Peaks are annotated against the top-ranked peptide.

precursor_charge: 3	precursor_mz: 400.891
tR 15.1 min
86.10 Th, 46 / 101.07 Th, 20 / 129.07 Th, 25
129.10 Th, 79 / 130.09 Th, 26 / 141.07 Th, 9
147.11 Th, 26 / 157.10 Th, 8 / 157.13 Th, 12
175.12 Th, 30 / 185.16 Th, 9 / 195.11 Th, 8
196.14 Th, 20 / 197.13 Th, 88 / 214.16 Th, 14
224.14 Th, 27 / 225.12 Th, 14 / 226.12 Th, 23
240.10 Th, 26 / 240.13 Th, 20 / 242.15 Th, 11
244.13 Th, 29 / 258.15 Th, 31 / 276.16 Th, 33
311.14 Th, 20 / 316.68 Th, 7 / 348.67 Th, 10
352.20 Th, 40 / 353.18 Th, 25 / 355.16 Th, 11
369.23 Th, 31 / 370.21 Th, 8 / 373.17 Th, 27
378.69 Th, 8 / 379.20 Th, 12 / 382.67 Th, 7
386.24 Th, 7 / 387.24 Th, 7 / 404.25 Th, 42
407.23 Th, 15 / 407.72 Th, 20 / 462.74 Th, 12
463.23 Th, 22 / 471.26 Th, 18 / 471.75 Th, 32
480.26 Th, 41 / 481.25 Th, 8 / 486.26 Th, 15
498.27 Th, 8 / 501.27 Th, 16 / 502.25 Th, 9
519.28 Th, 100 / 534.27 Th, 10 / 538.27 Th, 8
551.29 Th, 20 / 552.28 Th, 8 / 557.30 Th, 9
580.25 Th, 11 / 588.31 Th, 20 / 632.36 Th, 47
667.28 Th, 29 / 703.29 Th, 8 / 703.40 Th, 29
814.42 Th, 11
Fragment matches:
immonium L/I 86.10
a(1) 101.07
y(1)-H2O 129.10
y(1)-NH3 130.09
y(1) 147.11
a(2) 214.16
b(2)-H2O 224.14
b(2)-NH3 225.12
b(2) 242.15
DK internal 244.13
y(2)-H2O 258.15
y(2) 276.16
y(5) 2+ 316.68
y(6) 2+ 352.20
b(3)-NH3 353.18
DKE-H2O internal 355.16
b(3) 370.21
DKE internal 373.17
y(3)-H2O 386.24
y(3) 404.25
y(7)-H2O 2+ 407.23
y(7)-NH3 2+ 407.72
y(8)-H2O 2+ 471.26
y(8)-NH3 2+ 471.75
y(8) 2+ 480.26
b(4)-NH3 481.25
IDKE internal 486.26
b(4) 498.27
y(4)-H2O 501.27
y(4)-NH3 502.25
y(4) 519.28
b(5)-H2O 551.29
b(5)-NH3 552.28
y(5) 632.36
y(6) 703.40
y(7)-NH3 814.42
Best match: QLQQAIDKEK
Posterior probability: 99%
Modifications: none; Formula: C51H89N15O18; Calculated mass: 1199.6510 Da; Matched intensity: 65%; Backbone bonds with an ion: 8 of 9; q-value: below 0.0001; Protein: LETM1-like protein (KIW84_062264, A0A9D4W7Y5); Residues: 368-377; Organism: Pisum sativum; Residues whose order the peaks leave open: Q1-L2

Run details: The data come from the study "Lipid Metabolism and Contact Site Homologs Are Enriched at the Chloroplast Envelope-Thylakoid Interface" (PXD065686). The sample material stems from Lathyrus oleraceus. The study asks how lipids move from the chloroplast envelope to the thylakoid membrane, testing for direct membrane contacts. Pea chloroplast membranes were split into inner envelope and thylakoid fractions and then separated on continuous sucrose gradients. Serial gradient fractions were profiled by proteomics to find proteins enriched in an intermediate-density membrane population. Recorded for this sample: material: chloroplast membrane fraction; extract: sucrose gradient membrane fraction, in-gel tryptic digest. The peptides come from proteins digested with trypsin. Mass spectrometer used: Orbitrap Eclipse.